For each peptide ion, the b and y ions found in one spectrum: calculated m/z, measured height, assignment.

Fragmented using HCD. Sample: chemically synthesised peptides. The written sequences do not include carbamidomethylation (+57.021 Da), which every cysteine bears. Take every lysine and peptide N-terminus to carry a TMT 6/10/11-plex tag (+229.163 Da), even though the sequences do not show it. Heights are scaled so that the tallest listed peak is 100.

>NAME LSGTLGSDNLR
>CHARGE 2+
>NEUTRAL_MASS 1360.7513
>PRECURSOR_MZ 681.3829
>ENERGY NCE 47
mass/charge | norm. int. % | annotation
:-: | :-: | :-:
175.12 | 100 | y1
288.20 | 15 | y2
343.25 | 29 | b1
402.25 | 51 | y3
430.29 | 13 | b2
487.31 | 14 | b3
517.27 | 2 | y4
588.36 | 27 | b4
604.30 | 2 | y5
661.33 | 3 | y6
701.44 | 5 | b5
758.46 | 6 | b6
774.41 | 2 | y7
845.49 | 1 | b7
932.48 | 2 | y9
960.52 | 6 | b8
1019.51 | 3 | y10
1074.56 | 1 | b9

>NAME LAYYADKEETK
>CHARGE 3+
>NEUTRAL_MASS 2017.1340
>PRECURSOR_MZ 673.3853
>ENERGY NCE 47
mass/charge | norm. int. % | annotation
:-: | :-: | :-:
343.25 | 100 | b1
376.28 | 34 | y1
414.29 | 87 | b2
477.32 | 25 | y2
546.84 | 8 | y5^2+
577.35 | 40 | b3
606.37 | 14 | y3
639.87 | 2 | y7^2+
721.40 | 1 | y8^2+
735.41 | 10 | y4
740.42 | 14 | b4
811.46 | 5 | b5
926.48 | 11 | b6

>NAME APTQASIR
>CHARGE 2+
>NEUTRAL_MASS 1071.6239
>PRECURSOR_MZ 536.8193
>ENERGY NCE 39
mass/charge | norm. int. % | annotation
:-: | :-: | :-:
175.12 | 66 | y1
288.20 | 6 | y2
301.21 | 81 | b1
375.24 | 4 | y3
386.72 | 4 | y7^2+
398.26 | 2 | b2
446.27 | 6 | y4
499.31 | 12 | b3
574.33 | 6 | y5
627.37 | 25 | b4
675.38 | 8 | y6
698.40 | 22 | b5
772.43 | 100 | y7
785.44 | 39 | b6
898.52 | 12 | b7

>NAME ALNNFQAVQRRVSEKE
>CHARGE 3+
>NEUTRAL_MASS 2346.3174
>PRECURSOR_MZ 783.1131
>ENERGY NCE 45
mass/charge | norm. int. % | annotation
:-: | :-: | :-:
148.06 | 4 | y1
301.21 | 100 | b1
414.29 | 30 | b2
505.32 | 20 | y2
528.33 | 33 | b3
634.36 | 7 | y3
642.38 | 37 | b4
721.39 | 13 | y4
764.44 | 3 | b11^2+
789.45 | 11 | b5
820.46 | 10 | y5
917.50 | 12 | b6
967.52 | 3 | y14^2+
976.56 | 4 | y6
988.54 | 8 | b7
1087.61 | 6 | b8

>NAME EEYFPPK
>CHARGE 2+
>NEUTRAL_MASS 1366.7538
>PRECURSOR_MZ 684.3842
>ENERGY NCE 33
mass/charge | norm. int. % | annotation
:-: | :-: | :-:
359.21 | 22 | b1
376.28 | 39 | y1
473.33 | 21 | y2
488.26 | 36 | b2
570.38 | 100 | y3
651.32 | 47 | b3
717.45 | 19 | y4
798.39 | 57 | b4
880.51 | 7 | y5
895.44 | 4 | b5
1009.56 | 6 | y6

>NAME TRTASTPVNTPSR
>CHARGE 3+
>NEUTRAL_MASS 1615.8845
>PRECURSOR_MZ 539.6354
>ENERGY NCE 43
mass/charge | norm. int. % | annotation
:-: | :-: | :-:
175.12 | 98 | y1
180.11 | 4 | y3^2+
230.63 | 1 | y4^2+
244.16 | 26 | b2^2+
262.15 | 9 | y2
294.69 | 12 | b3^2+
330.21 | 7 | b4^2+
331.22 | 10 | b1
359.20 | 66 | y3
373.72 | 17 | b5^2+
385.71 | 16 | y7^2+
424.25 | 49 | b6^2+
460.25 | 34 | y4
472.77 | 21 | b7^2+
487.32 | 4 | b2
522.31 | 49 | b8^2+
574.29 | 100 | y5
579.33 | 57 | b9^2+
588.37 | 2 | b3
629.85 | 9 | b10^2+
643.84 | 2 | y12^2+
659.40 | 3 | b4
673.36 | 41 | y6
678.38 | 2 | b11^2+
721.89 | 8 | b12^2+
746.44 | 6 | b5
770.42 | 66 | y7
847.48 | 10 | b6
871.46 | 5 | y8
958.50 | 5 | y9
1029.53 | 5 | y10
1043.60 | 3 | b8
1130.58 | 4 | y11
1157.65 | 2 | b9

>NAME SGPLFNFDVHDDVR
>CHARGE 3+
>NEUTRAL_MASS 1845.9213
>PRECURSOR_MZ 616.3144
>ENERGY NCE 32
mass/charge | norm. int. % | annotation
:-: | :-: | :-:
175.12 | 11 | y1
274.19 | 100 | y2
317.20 | 4 | b1
321.15 | 26 | y5^2+
370.69 | 16 | y6^2+
374.22 | 27 | b2
389.21 | 9 | y3
428.20 | 6 | y7^2+
471.28 | 3 | b3
501.74 | 6 | y8^2+
504.24 | 19 | y4
558.76 | 4 | y9^2+
584.36 | 88 | b4
632.29 | 2 | y10^2+
641.30 | 42 | y5
672.35 | 4 | b10^2+
729.86 | 6 | b11^2+
731.43 | 36 | b5
740.37 | 24 | y6
787.38 | 32 | b12^2+
845.47 | 31 | b6
855.40 | 33 | y7
992.54 | 4 | b7
1002.46 | 17 | y8
1107.57 | 29 | b8
1116.51 | 14 | y9
1206.64 | 11 | b9
1263.58 | 3 | y10

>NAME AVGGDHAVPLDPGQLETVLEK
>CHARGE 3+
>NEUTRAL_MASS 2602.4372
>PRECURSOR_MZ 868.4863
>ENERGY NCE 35
mass/charge | norm. int. % | annotation
:-: | :-: | :-:
301.21 | 8 | b1
376.28 | 34 | y1
383.71 | 100 | b6^2+
400.28 | 6 | b2
419.22 | 79 | b7^2+
457.30 | 3 | b3
468.76 | 22 | b8^2+
505.32 | 28 | y2
514.32 | 3 | b4
517.29 | 2 | b9^2+
618.40 | 45 | y3
629.35 | 74 | b5
631.34 | 16 | b11^2+
671.89 | 6 | y10^2+
708.38 | 5 | b13^2+
717.47 | 19 | y4
766.40 | 31 | b6
772.41 | 2 | b14^2+
818.52 | 28 | y5
834.47 | 2 | y13^2+
837.44 | 54 | b7
936.51 | 47 | b8
947.56 | 25 | y6
1060.65 | 14 | y7
1146.65 | 2 | b10
1245.73 | 5 | y9
1261.67 | 11 | b11
1342.78 | 23 | y10
1457.80 | 3 | y11
1667.94 | 3 | y13

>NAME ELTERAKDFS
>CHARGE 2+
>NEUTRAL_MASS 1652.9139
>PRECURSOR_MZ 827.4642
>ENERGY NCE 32
mass/charge | norm. int. % | annotation
:-: | :-: | :-:
359.21 | 6 | b1
472.30 | 2 | b2
476.77 | 4 | y6^2+
573.34 | 2 | b3
643.90 | 4 | b7^2+
648.36 | 11 | y9^2+
701.41 | 100 | b8^2+
702.39 | 6 | b4
725.40 | 2 | y4
774.94 | 12 | b9^2+
858.49 | 3 | b5
929.53 | 1 | b6
952.54 | 5 | y6
1081.58 | 1 | y7
1182.63 | 2 | y8
1295.72 | 4 | y9

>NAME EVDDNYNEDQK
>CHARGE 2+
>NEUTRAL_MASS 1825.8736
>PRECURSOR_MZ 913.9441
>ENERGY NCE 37
mass/charge | norm. int. % | annotation
:-: | :-: | :-:
359.21 | 65 | b1
376.28 | 35 | y1
458.28 | 24 | b2
504.33 | 100 | y2
573.31 | 55 | b3
619.36 | 23 | y3
688.34 | 73 | b4
748.40 | 13 | y4
802.38 | 27 | b5
862.45 | 19 | y5
965.44 | 15 | b6
1025.51 | 12 | y6
1079.48 | 14 | b7
1139.55 | 26 | y7
1208.53 | 12 | b8
1254.58 | 17 | y8
1323.55 | 36 | b9
1369.61 | 10 | y9
1451.61 | 8 | b10
1468.68 | 10 | y10

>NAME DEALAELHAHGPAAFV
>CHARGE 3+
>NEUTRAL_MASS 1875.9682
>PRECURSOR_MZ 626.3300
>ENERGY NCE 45
mass/charge | norm. int. % | annotation
:-: | :-: | :-:
118.09 | 25 | y1
265.15 | 34 | y2
336.19 | 2 | y3
345.20 | 37 | b1
407.23 | 2 | y4
474.24 | 47 | b2
545.28 | 87 | b3
554.80 | 53 | b8^2+
561.30 | 2 | y6
590.31 | 30 | b9^2+
658.36 | 64 | b4
658.84 | 11 | b10^2+
687.35 | 29 | b11^2+
698.36 | 1 | y7
729.40 | 49 | b5
735.88 | 4 | b12^2+
771.40 | 4 | b13^2+
858.44 | 100 | b6
971.52 | 63 | b7
1108.58 | 9 | b8
1179.62 | 5 | b9

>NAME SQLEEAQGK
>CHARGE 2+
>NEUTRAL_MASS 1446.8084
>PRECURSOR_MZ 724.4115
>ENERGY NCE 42
mass/charge | norm. int. % | annotation
:-: | :-: | :-:
317.20 | 57 | b1
376.28 | 82 | y1
433.30 | 85 | y2
445.26 | 100 | b2
558.34 | 47 | b3
561.36 | 47 | y3
632.39 | 48 | y4
687.39 | 59 | b4
761.44 | 25 | y5
816.43 | 81 | b5
887.47 | 38 | b6
890.48 | 32 | y6
1003.56 | 17 | y7
1015.53 | 18 | b7